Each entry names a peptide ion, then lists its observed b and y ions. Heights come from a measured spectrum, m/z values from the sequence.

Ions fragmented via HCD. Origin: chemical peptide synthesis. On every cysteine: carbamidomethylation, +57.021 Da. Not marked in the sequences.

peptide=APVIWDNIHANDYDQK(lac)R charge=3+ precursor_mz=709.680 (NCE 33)
169.097 : 85 = b2
175.119 : 53 = y1
268.166 : 54 = b3
375.235 : 6 = y2
381.250 : 10 = b4
503.294 : 31 = y3
609.779 : 39 = y9 2+
618.321 : 10 = y4
666.321 : 16 = y10 2+
682.356 : 5 = b6
723.342 : 18 = y11 2+
780.856 : 31 = y12 2+
781.384 : 38 = y5
873.895 : 88 = y13 2+
896.411 : 19 = y6
930.437 : 79 = y14 2+
979.971 : 16 = y15 2+
1010.454 : 47 = y7
1028.498 : 5 = y16 2+
1081.491 : 100 = y8
1218.550 : 84 = y9
1331.634 : 9 = y10
1445.677 : 5 = y11
1560.704 : 8 = y12

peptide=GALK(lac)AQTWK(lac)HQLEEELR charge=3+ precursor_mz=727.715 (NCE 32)
129.066 : 23 = b2
175.119 : 39 = y1
242.150 : 41 = b3
288.203 : 59 = y2
417.246 : 12 = y3
442.266 : 31 = b4
513.303 : 4 = b5
527.270 : 33 = y8 2+
546.288 : 16 = y4
627.328 : 18 = y9 2+
675.331 : 32 = y5
720.367 : 8 = y10 2+
753.907 : 3 = b12 2+
770.891 : 48 = y11 2+
788.415 : 35 = y6
834.921 : 8 = y12 2+
870.439 : 100 = y13 2+
916.473 : 54 = y7
947.471 : 4 = b15 2+
970.497 : 94 = y14 2+
1027.039 : 11 = y15 2+
1053.532 : 43 = y8
1253.648 : 47 = y9
1265.664 : 1 = b10
1439.728 : 5 = y10
1506.806 : 1 = b12
1540.775 : 1 = y11
1739.871 : 1 = y13

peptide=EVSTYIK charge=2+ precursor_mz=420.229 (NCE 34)
147.113 : 69 = y1
229.118 : 6 = b2
260.197 : 65 = y2
423.260 : 51 = y3
524.308 : 28 = y4
611.340 : 100 = y5
710.408 : 5 = y6